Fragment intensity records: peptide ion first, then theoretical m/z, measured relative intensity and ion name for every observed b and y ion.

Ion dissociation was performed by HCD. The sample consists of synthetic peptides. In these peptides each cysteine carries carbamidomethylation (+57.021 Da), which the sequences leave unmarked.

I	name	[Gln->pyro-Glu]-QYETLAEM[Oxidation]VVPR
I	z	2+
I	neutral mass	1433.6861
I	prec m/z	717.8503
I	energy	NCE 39
mass/charge	Height	assignment
175.119	2500	y1
272.172	10000	y2
275.103	3501	b2
371.240	2600	y3
404.145	2300	b3
470.309	1300	y4
505.193	3501	b4
617.344	1300	y5
618.277	800	b5
689.314	800	b6
746.387	1801	y6
817.424	4399	y7
930.508	900	y8
1031.555	500	y9

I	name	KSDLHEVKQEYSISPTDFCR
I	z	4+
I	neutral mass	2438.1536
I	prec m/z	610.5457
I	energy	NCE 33
mass/charge	Height	assignment
175.119	2800	y1
216.134	300	b2
291.156	300	b5++
331.161	800	b3
335.150	800	y2
355.677	600	b6++
398.176	7700	y6++
405.211	200	b7++
441.692	1801	y7++
444.245	900	b4
453.230	400	b11+++
482.218	5498	y3
533.288	600	b9++
548.946	400	b14+++
581.304	1500	b5
597.245	5098	y4
597.809	1000	b10++
653.322	200	b17+++
679.341	1100	b11++
698.293	6499	y5
710.347	1400	b6
722.857	3201	b12++
779.399	600	b13++
795.345	10000	y6
809.415	2400	b7
822.915	600	b14++
882.377	3701	y7
937.510	300	b8
995.461	300	y8
1082.494	200	y9

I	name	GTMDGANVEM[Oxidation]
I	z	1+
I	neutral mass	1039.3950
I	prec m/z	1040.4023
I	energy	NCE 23
mass/charge	Height	assignment
166.053	100	y1
295.096	1500	y2
394.164	900	y3
405.144	200	b4
508.207	3899	y4
533.202	600	b6
579.244	1000	y5
636.266	2000	y6
647.245	2500	b7
746.314	10000	b8
751.293	1700	y7
875.356	5400	b9
882.333	1700	y8

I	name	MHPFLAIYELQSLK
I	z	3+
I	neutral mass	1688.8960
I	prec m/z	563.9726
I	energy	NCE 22
mass/charge	Height	assignment
147.113	700	y1
260.197	300	y2
269.107	700	b2
294.689	300	y5++
347.229	1500	y3
349.178	1100	b6++
359.211	100	y6++
405.720	1400	b7++
440.742	6201	y7++
475.287	1801	y4
487.252	1200	b8++
497.284	1500	y8++
513.228	200	b4
532.803	100	y9++
551.773	1200	b9++
588.372	4399	y5
608.315	500	b10++
626.312	1100	b5
672.344	300	b11++
697.349	10000	b6
711.406	500	y12++
715.860	200	b12++
717.414	5801	y6
810.433	7002	b7
880.477	8301	y7
973.496	800	b8
993.562	800	y8
1064.599	200	y9
1102.539	1000	b9

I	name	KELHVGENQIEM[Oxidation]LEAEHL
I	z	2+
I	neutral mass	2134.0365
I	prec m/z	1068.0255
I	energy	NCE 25
mass/charge	Height	assignment
269.161	10000	y2
371.229	952	b3
398.203	2856	y3
469.241	4761	y4
508.288	4761	b4
598.283	2380	y5
607.356	10000	b5
664.378	952	b6
711.367	952	y6
793.420	2856	b7
833.909	952	b14++
858.403	1428	y7
869.427	952	b15++
882.915	3333	y15++
907.463	1904	b8
933.949	2856	b16++
939.457	5713	y16++
987.445	1904	y8
1002.478	9521	b17++
1003.978	2856	y17++
1035.522	1904	b9
1148.606	2380	b10
1277.648	952	b11

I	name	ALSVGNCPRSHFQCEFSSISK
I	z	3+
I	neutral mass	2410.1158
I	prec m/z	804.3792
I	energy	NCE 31
mass/charge	Height	assignment
147.113	3704	y1
185.128	5186	b2
234.145	4443	y2
272.160	2964	b3
347.229	1482	y3
434.261	1852	y4
521.293	1482	y5
855.407	3333	y14++
935.422	2222	y15++
957.435	1482	y8
992.444	1111	y16++
1020.954	9629	y17++
1070.489	3704	y18++
1085.493	1482	y9
1114.005	10000	y19++
1232.562	1482	y10

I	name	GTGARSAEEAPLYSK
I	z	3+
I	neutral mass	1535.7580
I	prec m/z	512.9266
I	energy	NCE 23
mass/charge	Height	assignment
147.113	100	y1
159.076	2300	b2
234.145	400	y2
301.156	200	b7++
304.176	4399	y5++
339.695	900	y6++
365.678	600	b8++
397.208	600	y3
430.199	1899	b9++
465.717	1500	b10++
510.292	300	y4
514.244	200	b11++
601.305	500	b7
607.345	5498	y5
625.822	200	y11++
661.341	400	y12++
678.382	1100	y6
689.852	10000	y13++
730.348	600	b8
807.425	700	y7
859.390	900	b9
930.428	700	b10
936.467	200	y8

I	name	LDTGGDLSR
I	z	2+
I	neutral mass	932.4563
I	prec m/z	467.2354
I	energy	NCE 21
mass/charge	Height	assignment
175.119	167	y1
229.118	6831	b2
262.151	500	y2
330.166	1333	b3
353.180	3833	y7++
375.235	667	y3
387.187	167	b4
410.693	167	y8++
490.262	500	y4
547.283	1833	y5
604.305	3999	y6
705.353	10000	y7
820.380	2834	y8

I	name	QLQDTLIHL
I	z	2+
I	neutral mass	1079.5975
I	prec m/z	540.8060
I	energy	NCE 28
mass/charge	Height	assignment
132.102	600	y1
242.150	3201	b2
269.161	10000	y2
298.692	200	y5++
370.208	700	b3
382.245	3301	y3
420.235	1600	y7++
475.259	1500	b8++
476.777	200	y8++
495.329	2600	y4
596.377	3601	y5
699.367	200	b6
711.404	7402	y6
812.451	300	b7
839.462	5298	y7
952.546	1000	y8

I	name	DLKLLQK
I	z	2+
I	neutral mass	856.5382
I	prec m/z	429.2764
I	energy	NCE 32
mass/charge	Height	assignment
147.113	5098	y1
229.118	1500	b2
275.171	2900	y2
315.221	3799	y5++
357.213	1300	b3
371.763	7100	y6++
388.255	4199	y3
470.297	4800	b4
501.340	9800	y4
583.381	2600	b5
629.434	10000	y5
711.440	400	b6
742.519	300	y6